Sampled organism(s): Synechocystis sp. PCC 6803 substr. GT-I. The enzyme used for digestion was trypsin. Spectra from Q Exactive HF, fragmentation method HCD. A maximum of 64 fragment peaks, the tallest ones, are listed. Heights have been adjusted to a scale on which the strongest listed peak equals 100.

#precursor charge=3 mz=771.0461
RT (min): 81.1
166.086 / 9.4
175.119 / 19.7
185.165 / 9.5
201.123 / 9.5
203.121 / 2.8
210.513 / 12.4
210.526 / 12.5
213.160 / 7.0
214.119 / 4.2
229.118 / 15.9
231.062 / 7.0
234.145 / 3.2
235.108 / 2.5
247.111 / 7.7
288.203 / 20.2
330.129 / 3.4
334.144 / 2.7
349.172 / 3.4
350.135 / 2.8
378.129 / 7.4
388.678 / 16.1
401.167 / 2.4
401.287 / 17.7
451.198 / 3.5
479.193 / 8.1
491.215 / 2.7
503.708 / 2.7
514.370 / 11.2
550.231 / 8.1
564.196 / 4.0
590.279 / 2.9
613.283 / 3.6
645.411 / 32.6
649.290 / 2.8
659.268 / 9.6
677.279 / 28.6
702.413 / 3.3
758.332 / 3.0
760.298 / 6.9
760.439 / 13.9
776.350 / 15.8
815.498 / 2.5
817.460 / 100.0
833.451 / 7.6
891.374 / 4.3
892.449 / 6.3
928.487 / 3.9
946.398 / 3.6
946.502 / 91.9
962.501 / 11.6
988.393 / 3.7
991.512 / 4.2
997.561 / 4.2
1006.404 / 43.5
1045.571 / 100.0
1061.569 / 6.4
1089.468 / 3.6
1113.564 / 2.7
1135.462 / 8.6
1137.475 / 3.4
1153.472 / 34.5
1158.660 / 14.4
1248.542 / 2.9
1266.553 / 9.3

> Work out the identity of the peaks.
mz,ion
175.119,y1
288.203,y2
401.287,y3
514.370,y4
645.411,y5
760.439,y6
817.460,y7
946.502,y8
1045.571,y9
1158.660,y10
247.111,b2
334.144,b3
564.196,b5
677.279,b6
776.350,b7
891.374,b8
1006.404,b9
1153.472,b10
1266.553,b11
928.487,y8-H2O
613.283,b6-CH4SO
659.268,b6-H2O
758.332,b7-H2O
988.393,b9-H2O
1089.468,b10-CH4SO
1135.462,b10-H2O
1248.542,b11-H2O
649.290,a6
185.165,int(LV-CO)
201.123,int(DL-CO)
213.160,int(LV)
229.118,int(DL)
231.062,int(N[+0.9840]D)
330.129,int(VDD)
378.129,int(DDF)
401.167,int(VEGD)
491.215,int(DDFI)

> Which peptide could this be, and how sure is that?
#1 VM[+15.9949]SN[+0.9840]DLVDDFIVEGDMLILR (confidence 95%)

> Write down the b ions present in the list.
b2, b3, b5, b6, b7, b8, b9, b10 and b11.

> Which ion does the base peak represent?
Assignment for m/z 817.460: y7, i.e. the last 7 residues (GDMLILR), charge 1+.

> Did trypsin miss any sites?
No missed sites.